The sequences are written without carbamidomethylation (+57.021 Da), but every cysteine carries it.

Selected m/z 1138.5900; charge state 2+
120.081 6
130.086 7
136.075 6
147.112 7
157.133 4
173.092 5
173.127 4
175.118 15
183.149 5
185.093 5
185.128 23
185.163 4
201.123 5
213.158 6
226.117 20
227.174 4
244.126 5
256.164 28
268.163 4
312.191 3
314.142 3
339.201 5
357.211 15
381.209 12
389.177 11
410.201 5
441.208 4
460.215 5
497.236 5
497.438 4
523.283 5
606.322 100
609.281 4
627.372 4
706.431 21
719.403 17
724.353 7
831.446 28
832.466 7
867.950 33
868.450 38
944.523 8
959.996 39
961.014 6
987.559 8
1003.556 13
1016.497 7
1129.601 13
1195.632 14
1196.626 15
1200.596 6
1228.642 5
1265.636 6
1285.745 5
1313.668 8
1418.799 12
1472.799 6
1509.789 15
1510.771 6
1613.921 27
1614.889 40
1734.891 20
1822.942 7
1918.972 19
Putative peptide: LAATPSPGASQVYEALLPQYAK at M+1
Estimated confidence: 90%
Source protein: Xylulose kinase (XYLB, O75191)
Protein positions: 501-522
Organism: Homo sapiens
Order not fixed by the main ion series: L1-A2, P5-S6, P7-A9, S10-V12, Y13-L16, P18-Q19, Y20-A21
Fragment annotation: 130.09 y1-NH3; 136.08 immonium Y; 147.11 y1; 157.13 a2; 173.09 internal AT; 185.09 internal PS; 185.13 b2; 201.12 y2-NH3; 226.12 internal PQ; 227.17 internal LL; 244.13 internal AAT; 256.16 b3; 339.20 b4-H2O; 357.21 b4; 381.21 y3; 389.18 internal PQY; 410.20 internal PSPGA; 441.21 internal PGASQ; 460.22 internal PQYA; 497.24 internal PSPGAS; 523.28 b6-H2O; 606.32 y5; 719.40 y6; 867.95 y16^2+; 868.45 y16^2+ 13C; 960.00 y18^2+; 1195.63 y10; 1196.63 y10 13C; 1509.79 y13; 1734.89 y16; 1918.97 y18

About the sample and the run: Source organism: Homo sapiens. Sample details: run type: fraction series; strain: HEK293; material: cells; dose: 1 mg peptide; fraction: 03. The peptides come from proteins digested with trypsin. Fragmentation used: HCD.